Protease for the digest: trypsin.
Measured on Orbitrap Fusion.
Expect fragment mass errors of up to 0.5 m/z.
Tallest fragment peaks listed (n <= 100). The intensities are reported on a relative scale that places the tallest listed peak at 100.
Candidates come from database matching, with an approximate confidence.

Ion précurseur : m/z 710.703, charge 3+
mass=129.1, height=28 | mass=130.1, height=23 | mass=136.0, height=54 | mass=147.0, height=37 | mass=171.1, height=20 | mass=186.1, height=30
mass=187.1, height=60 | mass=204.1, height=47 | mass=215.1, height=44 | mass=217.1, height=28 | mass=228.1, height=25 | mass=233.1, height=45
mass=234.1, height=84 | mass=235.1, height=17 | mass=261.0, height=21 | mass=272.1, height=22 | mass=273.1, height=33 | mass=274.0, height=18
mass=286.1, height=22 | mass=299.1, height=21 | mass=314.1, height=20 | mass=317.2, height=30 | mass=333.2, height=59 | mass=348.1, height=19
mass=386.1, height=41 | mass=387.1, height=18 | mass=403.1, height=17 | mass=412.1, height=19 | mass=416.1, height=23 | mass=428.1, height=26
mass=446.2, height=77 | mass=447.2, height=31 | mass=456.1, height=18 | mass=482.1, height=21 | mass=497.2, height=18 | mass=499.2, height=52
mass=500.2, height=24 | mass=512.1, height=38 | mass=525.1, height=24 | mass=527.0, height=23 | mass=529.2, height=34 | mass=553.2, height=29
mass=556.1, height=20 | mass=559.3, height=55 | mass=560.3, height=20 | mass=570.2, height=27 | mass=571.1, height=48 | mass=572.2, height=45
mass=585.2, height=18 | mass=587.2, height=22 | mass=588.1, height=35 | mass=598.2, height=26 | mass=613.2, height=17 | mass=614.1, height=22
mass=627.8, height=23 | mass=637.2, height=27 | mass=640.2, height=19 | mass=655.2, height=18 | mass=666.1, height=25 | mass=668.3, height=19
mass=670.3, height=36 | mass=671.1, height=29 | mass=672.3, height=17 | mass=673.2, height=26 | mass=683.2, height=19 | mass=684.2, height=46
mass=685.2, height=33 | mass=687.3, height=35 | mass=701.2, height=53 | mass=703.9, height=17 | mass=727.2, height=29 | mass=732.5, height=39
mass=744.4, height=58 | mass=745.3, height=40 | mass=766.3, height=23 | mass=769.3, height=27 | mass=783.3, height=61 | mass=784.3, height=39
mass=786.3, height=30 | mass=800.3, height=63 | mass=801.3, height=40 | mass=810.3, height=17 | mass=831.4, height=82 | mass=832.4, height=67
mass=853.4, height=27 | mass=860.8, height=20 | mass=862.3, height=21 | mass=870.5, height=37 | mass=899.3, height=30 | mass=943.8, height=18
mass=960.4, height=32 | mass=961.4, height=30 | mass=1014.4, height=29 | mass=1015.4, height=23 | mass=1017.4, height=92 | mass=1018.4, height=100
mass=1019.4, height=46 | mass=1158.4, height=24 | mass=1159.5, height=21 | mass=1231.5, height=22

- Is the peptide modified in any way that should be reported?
  Negative.

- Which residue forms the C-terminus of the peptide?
  Residue: lysine (K).

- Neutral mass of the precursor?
  2129.087 Da, obtained as 3 × (m/z − 1.00728).

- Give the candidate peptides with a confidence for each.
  {"INEGDTAVVDVGESGQIIVSK": "secure"}

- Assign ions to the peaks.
  129.1 [y1-H2O]; 147.0 [y1]; 228.1 [b2]; 234.1 [y2]; 333.2 [y3]; 446.2 [y4]; 447.2 [y4 iso1]; 529.2 [b5]; 559.3 [y5]; 560.3 [y5 iso1]; 613.2 [b6-NH3]; 683.2 [b7-H2O]; 687.3 [y6]; 701.2 [b7]; 744.4 [y7]; 786.3 [b16^2]; 800.3 [b8]; 801.3 [b8 iso1]; 831.4 [y8]; 899.3 [b9 or b18^2]; 960.4 [y9]; 1014.4 [b10]; 1015.4 [b10 iso1]; 1017.4 [y10]; 1231.5 [y12]

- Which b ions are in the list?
  b2, b5, b7, b8, b10 and b16.

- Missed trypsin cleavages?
  Missed sites: 0.

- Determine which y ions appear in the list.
  y1, y2, y3, y4, y5, y6, y7, y8, y9, y10 and y12.

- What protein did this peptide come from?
  ATPase AAA-2 (Tery_2437, Q112C2), residues 790 to 810.